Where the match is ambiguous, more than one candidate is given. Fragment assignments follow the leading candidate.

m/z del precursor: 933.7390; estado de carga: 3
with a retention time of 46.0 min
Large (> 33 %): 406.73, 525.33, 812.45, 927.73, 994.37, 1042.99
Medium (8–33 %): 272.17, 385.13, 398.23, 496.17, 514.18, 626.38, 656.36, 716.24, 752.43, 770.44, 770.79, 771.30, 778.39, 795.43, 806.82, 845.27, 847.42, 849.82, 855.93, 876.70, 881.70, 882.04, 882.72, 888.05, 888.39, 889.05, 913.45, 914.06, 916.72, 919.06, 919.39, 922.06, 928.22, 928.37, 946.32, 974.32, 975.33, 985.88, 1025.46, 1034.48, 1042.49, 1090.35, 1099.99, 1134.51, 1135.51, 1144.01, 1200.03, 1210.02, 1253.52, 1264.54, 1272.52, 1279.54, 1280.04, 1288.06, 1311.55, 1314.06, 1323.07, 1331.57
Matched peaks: y2 at 272.17, b3 at 385.13, y6^2 at 406.73, b4-H2O at 496.17, b4 at 514.18, y4 at 525.33, y5 at 626.38, b6 at 716.24, b13^2 at 770.79, y6-NH3 at 795.43, y6 at 812.45, b7 at 845.27, y15-NH3^2 at 847.42, b15^2 at 849.82, y15^2 at 855.93, y23^3 at 888.05, y16^2 at 913.45, precursor-H2O^3 at 927.73, a8 at 946.32, b8 at 974.32, b18^2 at 994.37, y18^2 at 1042.49, y18^2 iso1 at 1042.99, y19^2 at 1099.99, y20-H2O^2 at 1134.51, y22-NH3^2 at 1279.54, y22-NH3^2 iso1 at 1280.04, y22^2 at 1288.06, y23-NH3^2 at 1323.07, y23^2 at 1331.57
Matches:
  HSC[Carbamidomethyl]ESDEEDRASHASSSDWTPRPR (firm, 99%)
Molecular formula: C111H167N39O45S; Error: +9.0 ppm; Backbone bonds with an ion: 15 of 23; Peptide ends: one end was not made by the enzyme

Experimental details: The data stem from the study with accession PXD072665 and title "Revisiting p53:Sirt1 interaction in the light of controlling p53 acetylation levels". Taxon: Homo sapiens. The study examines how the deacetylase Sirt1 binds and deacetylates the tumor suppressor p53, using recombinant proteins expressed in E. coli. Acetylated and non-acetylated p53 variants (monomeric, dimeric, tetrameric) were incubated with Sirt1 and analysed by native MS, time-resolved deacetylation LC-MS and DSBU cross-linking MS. The protease here was trypsin.